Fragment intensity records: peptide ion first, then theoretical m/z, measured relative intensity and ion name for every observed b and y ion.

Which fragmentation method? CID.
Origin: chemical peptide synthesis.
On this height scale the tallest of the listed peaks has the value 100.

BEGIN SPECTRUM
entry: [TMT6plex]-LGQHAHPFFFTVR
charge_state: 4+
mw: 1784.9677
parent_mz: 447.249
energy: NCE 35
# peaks
175.119/2 (y1)
261.655/5 (y4(2+))
274.187/3 (y2)
324.186/3 (b7(3+))
333.200/3 (b4(2+))
335.190/5 (y5(2+))
368.719/6 (b5(2+))
373.208/34 (b8(3+))
375.235/20 (y3)
400.276/5 (b2)
408.724/2 (y6(2+))
420.221/6 (y10(3+))
422.231/20 (b9(3+))
437.248/100 (b6(2+))
457.250/49 (y7(2+))
471.254/3 (b10(3+))
481.914/1 (y12(3+))
485.775/4 (b7(2+))
504.936/2 (b11(3+))
522.303/23 (y4)
525.780/1 (y8(2+))
528.334/5 (b3)
559.309/19 (b8(2+))
561.298/4 (y9(2+))
629.828/4 (y10(2+))
632.843/28 (b9(2+))
669.372/44 (y5)
706.377/1 (b10(2+))
736.430/6 (b5)
756.901/1 (b11(2+))
816.440/3 (y6)
END SPECTRUM

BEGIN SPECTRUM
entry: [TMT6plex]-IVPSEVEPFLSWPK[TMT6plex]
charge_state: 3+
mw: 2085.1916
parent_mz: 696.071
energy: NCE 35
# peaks
330.208/1 (y3(2+))
376.276/5 (y1)
442.323/3 (b2)
473.328/100 (y2)
552.326/6 (y7(2+))
616.847/1 (y8(2+))
659.408/11 (y3)
666.382/1 (y9(2+))
746.440/10 (y4)
755.450/2 (b5)
854.518/3 (b6)
859.524/1 (y5)
983.561/17 (b7)
1103.645/2 (y7)
1227.682/2 (b9)
END SPECTRUM

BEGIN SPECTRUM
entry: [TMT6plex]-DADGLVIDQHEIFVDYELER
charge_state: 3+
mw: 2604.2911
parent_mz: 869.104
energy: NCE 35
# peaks
273.648/3 (y4(2+))
304.162/1 (y2)
345.197/3 (b1)
412.693/2 (y6(2+))
416.234/4 (b2)
417.246/5 (y3)
462.227/2 (y7(2+))
531.261/16 (b3)
546.288/3 (y4)
588.283/6 (b4)
592.303/3 (y9(2+))
647.335/27 (b10(2+))
656.825/2 (y10(2+))
701.367/18 (b5)
709.352/28 (y5)
711.857/57 (b11(2+))
725.354/16 (y11(2+))
768.399/29 (b12(2+))
789.383/17 (y12(2+))
800.435/18 (b6)
824.378/32 (y6)
841.933/36 (b13(2+))
846.897/100 (y13(2+))
891.467/9 (b14(2+))
913.519/13 (b7)
923.447/44 (y7)
948.981/35 (b15(2+))
952.973/2 (y15(2+))
1009.515/1 (y16(2+))
1028.546/34 (b8)
1030.512/9 (b16(2+))
1038.026/17 (y17(2+))
1070.515/42 (y8)
1095.034/8 (b17(2+))
1131.058/4 (y19(2+))
1151.576/6 (b18(2+))
1156.605/19 (b9)
1183.599/35 (y9)
1216.097/18 (b19(2+))
1312.642/29 (y10)
1422.706/1 (b11)
1449.701/3 (y11)
1535.790/1 (b12)
1577.759/2 (y12)
1692.786/1 (y13)
END SPECTRUM

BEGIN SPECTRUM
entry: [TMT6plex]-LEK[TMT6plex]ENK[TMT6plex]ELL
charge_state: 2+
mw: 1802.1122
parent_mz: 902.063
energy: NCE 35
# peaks
343.254/3 (b1)
472.297/7 (b2)
487.790/1 (y6(2+))
666.419/17 (y7(2+))
715.453/23 (b6(2+))
731.486/11 (y4)
779.974/100 (b7(2+))
829.555/7 (b3)
836.516/30 (b8(2+))
845.529/47 (y5)
958.597/14 (b4)
974.572/6 (y6)
1072.640/6 (b5)
1331.830/8 (y7)
1460.872/6 (y8)
END SPECTRUM

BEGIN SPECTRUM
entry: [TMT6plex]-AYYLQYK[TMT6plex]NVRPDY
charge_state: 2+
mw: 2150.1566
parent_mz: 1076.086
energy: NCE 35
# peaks
464.271/3 (b2)
550.262/1 (y4)
627.334/5 (b3)
649.330/1 (y5)
694.903/1 (b7(2+))
740.418/3 (b4)
751.924/2 (b8(2+))
763.373/2 (y6)
801.458/4 (b9(2+))
844.454/1 (y11(2+))
868.477/4 (b5)
879.509/20 (b10(2+))
925.986/3 (y12(2+))
928.035/2 (b11(2+))
985.549/100 (b12(2+))
1031.540/4 (b6)
1120.631/3 (y7)
1283.695/4 (y8)
1388.798/2 (b7)
1411.753/3 (y9)
1502.841/2 (b8)
1524.837/3 (y10)
1601.909/2 (b9)
1687.901/2 (y11)
1850.964/2 (y12)
END SPECTRUM

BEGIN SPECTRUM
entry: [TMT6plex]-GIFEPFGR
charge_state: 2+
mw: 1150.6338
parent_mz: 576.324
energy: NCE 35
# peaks
175.119/2 (y1)
287.192/6 (b1)
400.276/11 (b2)
476.262/93 (y4)
547.344/11 (b3)
605.304/2 (y5)
676.387/100 (b4)
752.373/9 (y6)
773.440/1 (b5)
865.457/3 (y7)
920.508/9 (b6)
977.529/8 (b7)
END SPECTRUM

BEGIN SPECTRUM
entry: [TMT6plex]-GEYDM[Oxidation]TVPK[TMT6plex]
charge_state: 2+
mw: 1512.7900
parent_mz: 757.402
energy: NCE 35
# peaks
287.192/1 (b1)
376.276/7 (y1)
416.234/8 (b2)
473.328/100 (y2)
572.397/8 (y3)
579.298/6 (b3)
673.445/4 (y4)
694.325/63 (b4)
820.480/20 (y5)
841.360/3 (b5)
935.507/3 (y6)
942.408/9 (b6)
1041.476/34 (b7)
1098.570/3 (y7)
END SPECTRUM

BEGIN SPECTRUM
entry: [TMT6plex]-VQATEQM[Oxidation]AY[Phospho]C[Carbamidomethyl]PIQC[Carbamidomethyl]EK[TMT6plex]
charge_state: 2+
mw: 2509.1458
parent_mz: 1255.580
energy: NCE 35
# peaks
376.276/12 (y1)
457.297/24 (b2)
505.318/12 (y2)
528.334/18 (b3)
629.382/23 (b4)
665.349/34 (y3)
758.425/61 (b5)
793.408/79 (y4)
812.842/1 (y10(2+))
886.483/51 (b6)
906.492/7 (y5)
941.393/1 (y12(2+))
991.917/2 (y13(2+))
1003.544/100 (y6)
1027.435/3 (y14(2+))
1033.519/30 (b7)
1091.464/5 (y15(2+))
1104.556/24 (b8)
1163.575/75 (y7)
1347.585/30 (b9)
1406.605/25 (y8)
1477.642/33 (y9)
1507.616/29 (b10)
1604.669/2 (b11)
1624.677/14 (y10)
1717.753/39 (b12)
1752.736/2 (y11)
1845.811/18 (b13)
1881.778/2 (y12)
1982.826/8 (y13)
END SPECTRUM

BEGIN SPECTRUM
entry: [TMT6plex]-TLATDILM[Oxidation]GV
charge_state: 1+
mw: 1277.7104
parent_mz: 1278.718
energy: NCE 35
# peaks
444.302/6 (b2)
515.339/11 (b3)
616.387/10 (b4)
731.414/100 (b5)
835.423/1 (y8)
844.498/72 (b6)
948.507/2 (y9)
957.582/96 (b7)
1104.617/58 (b8)
1161.639/24 (b9)
END SPECTRUM

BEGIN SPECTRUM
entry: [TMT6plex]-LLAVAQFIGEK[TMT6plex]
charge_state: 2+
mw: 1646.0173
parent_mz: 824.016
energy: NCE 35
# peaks
343.254/39 (b1)
376.276/33 (y1)
456.338/55 (b2)
505.318/11 (y2)
527.375/91 (b3)
562.340/67 (y3)
626.444/78 (b4)
675.424/44 (y4)
697.481/51 (b5)
825.540/12 (b6)
950.551/30 (y6)
972.608/41 (b7)
1021.588/100 (y7)
1085.692/35 (b8)
1120.656/45 (y8)
1142.714/8 (b9)
1191.693/44 (y9)
1271.756/17 (b10)
1304.778/34 (y10)
END SPECTRUM

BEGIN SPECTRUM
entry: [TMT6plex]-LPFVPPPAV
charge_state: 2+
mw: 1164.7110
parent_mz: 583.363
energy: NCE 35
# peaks
383.229/2 (y4)
480.282/95 (y5)
686.444/100 (b4)
783.497/1 (b5)
END SPECTRUM

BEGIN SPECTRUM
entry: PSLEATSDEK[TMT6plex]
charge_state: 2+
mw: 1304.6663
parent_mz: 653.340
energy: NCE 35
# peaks
298.176/7 (b3)
376.276/35 (y1)
404.716/2 (y5(2+))
427.219/27 (b4)
440.235/2 (y6(2+))
498.256/25 (b5)
504.756/7 (y7(2+))
505.318/49 (y2)
561.298/17 (y8(2+))
599.304/28 (b6)
604.814/9 (y9(2+))
620.345/61 (y3)
686.336/6 (b7)
707.377/85 (y4)
801.362/19 (b8)
808.425/100 (y5)
879.462/75 (y6)
930.405/11 (b9)
1008.505/27 (y7)
1121.589/6 (y8)
1208.621/3 (y9)
END SPECTRUM